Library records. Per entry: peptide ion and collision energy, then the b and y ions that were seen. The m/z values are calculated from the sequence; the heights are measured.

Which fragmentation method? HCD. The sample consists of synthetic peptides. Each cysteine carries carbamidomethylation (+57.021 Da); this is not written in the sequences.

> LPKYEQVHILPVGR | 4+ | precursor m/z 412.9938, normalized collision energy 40
175.119|0.537[y1] 211.144|0.135[b2] 214.634|0.110[y4²⁺] 232.140|0.235[y2] 271.176|0.057[y5²⁺]
331.209|0.174[y3] 396.248|0.092[y7²⁺] 428.262|1.000[y4] 498.269|0.131[b8²⁺] 541.346|0.393[y5]
654.430|0.311[y6] 655.864|0.025[y11²⁺] 719.912|0.039[y12²⁺] 759.404|0.033[b6] 791.489|0.260[y7]
858.472|0.124[b7] 890.557|0.056[y8] 1018.616|0.031[y9] 1147.658|0.025[y10]

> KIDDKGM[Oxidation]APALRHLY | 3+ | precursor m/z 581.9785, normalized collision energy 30
182.081|0.279[y1] 242.186|0.107[b2] 295.165|0.196[y2] 357.213|0.097[b3] 402.700|0.030[b7²⁺]
432.224|0.062[y3] 435.253|0.594[y7²⁺] 438.218|0.146[b8²⁺] 470.772|0.081[y8²⁺] 472.240|0.136[b4]
486.745|0.029[b9²⁺] 544.289|0.035[y9²⁺] 572.800|0.165[y10²⁺] 588.325|0.087[y4] 600.335|0.067[b5]
636.848|0.245[y11²⁺] 656.856|0.080[b12²⁺] 657.357|0.078[b6] 694.361|0.257[y12²⁺] 701.409|0.143[y5]
725.385|0.522[b13²⁺] 751.875|1.000[y13²⁺] 772.446|0.165[y6] 781.927|0.133[b14²⁺] 808.417|0.685[y14²⁺]
869.499|0.854[y7] 875.429|0.082[b8] 940.536|0.150[y8] 1087.572|0.025[y9] 1144.593|0.072[y10]

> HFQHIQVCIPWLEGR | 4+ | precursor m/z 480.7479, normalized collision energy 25
175.119|0.030[y1] 232.140|0.110[y2] 237.637|0.065[y4²⁺] 285.135|0.025[b2] 332.172|0.012[b5²⁺]
350.836|0.019[b8³⁺] 361.183|0.375[y3] 379.203|0.467[y6²⁺] 396.201|0.182[b6²⁺] 445.735|0.280[b7²⁺]
474.267|0.676[y4] 482.908|0.043[b11³⁺] 525.751|1.000[b8²⁺] 550.252|0.037[b4] 582.293|0.569[b9²⁺]
630.819|0.070[b10²⁺] 660.346|0.260[y5] 663.336|0.054[b5] 723.859|0.060[b11²⁺] 757.399|0.319[y6]
791.395|0.027[b6] 890.463|0.047[b7] 1050.494|0.021[b8] 1163.578|0.070[b9]

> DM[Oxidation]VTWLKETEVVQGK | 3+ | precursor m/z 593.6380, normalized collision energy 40
147.113|1.000[y1] 204.134|0.569[y2] 216.134|0.066[y4²⁺] 263.070|0.959[b2] 332.193|0.397[y3]
362.138|0.121[b3] 431.261|0.440[y4] 463.186|0.073[b4] 509.282|0.090[y9²⁺] 530.330|0.212[y5]
659.372|0.154[y6] 709.388|0.051[y12²⁺] 760.420|0.264[y7] 889.463|0.247[y8] 1017.557|0.225[y9]
1130.642|0.074[y10]

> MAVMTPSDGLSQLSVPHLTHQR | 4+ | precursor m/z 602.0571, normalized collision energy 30
175.119|0.066[y1] 203.085|0.313[b2] 302.153|0.293[b3] 396.217|0.134[y6²⁺] 440.236|0.067[y3]
444.744|0.863[y7²⁺] 468.257|0.033[y12³⁺] 494.278|0.123[y8²⁺] 534.241|0.154[b5] 537.794|0.406[y9²⁺]
541.284|0.180[y4] 594.336|0.514[y10²⁺] 624.662|0.288[y17³⁺] 654.368|0.186[y5] 658.365|0.243[y11²⁺]
701.881|0.738[y12²⁺] 758.423|0.041[y13²⁺] 786.934|0.106[y14²⁺] 844.447|0.062[y15²⁺] 887.963|0.159[y16²⁺]
888.480|1.000[y7] 936.490|0.136[y17²⁺] 987.548|0.046[y8] 1074.580|0.118[y9]

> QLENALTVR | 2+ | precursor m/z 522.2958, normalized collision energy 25
175.119|0.265[y1] 242.150|0.289[b2] 274.187|0.239[y2] 337.203|0.033[y6²⁺] 371.193|0.086[b3]
375.235|1.000[y3] 401.725|0.061[y7²⁺] 458.267|0.024[y8²⁺] 485.235|0.014[b4] 488.319|0.793[y4]
556.273|0.023[b5] 559.356|0.453[y5] 669.357|0.015[b6] 673.399|0.599[y6] 770.404|0.005[b7]
802.442|0.880[y7] 869.473|0.003[b8] 915.526|0.088[y8]

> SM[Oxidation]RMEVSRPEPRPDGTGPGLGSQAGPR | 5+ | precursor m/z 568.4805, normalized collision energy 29
136.589|0.003[y2²⁺] 165.100|0.008[y3²⁺] 175.119|0.017[y1] 196.092|0.003[b3²⁺] 200.619|0.009[y4²⁺]
264.648|0.033[y5²⁺] 272.172|0.032[y2] 308.164|0.037[y6²⁺] 326.133|0.005[b5²⁺] 329.193|0.265[y3]
336.675|0.012[y7²⁺] 391.176|0.004[b3] 393.217|0.013[y8²⁺] 400.230|0.408[y4] 470.254|0.004[y10²⁺]
491.575|0.005[b12³⁺] 497.234|0.019[b8²⁺] 528.289|0.147[y5] 549.289|0.015[y12²⁺] 562.268|0.061[b14³⁺]
610.282|0.063[b10²⁺] 614.958|0.015[b16³⁺] 615.321|0.104[y6] 633.965|0.231[b17³⁺] 635.313|0.016[y14²⁺]
666.316|0.010[b18³⁺] 672.342|0.253[y7] 685.323|1.000[b19³⁺] 697.023|0.014[y21³⁺] 723.018|0.260[b20³⁺]
730.045|0.011[y22³⁺] 742.025|0.259[b21³⁺] 771.035|0.085[b22³⁺] 773.060|0.013[y23³⁺] 785.426|0.009[y8]
813.722|0.031[b23³⁺] 842.448|0.016[y9]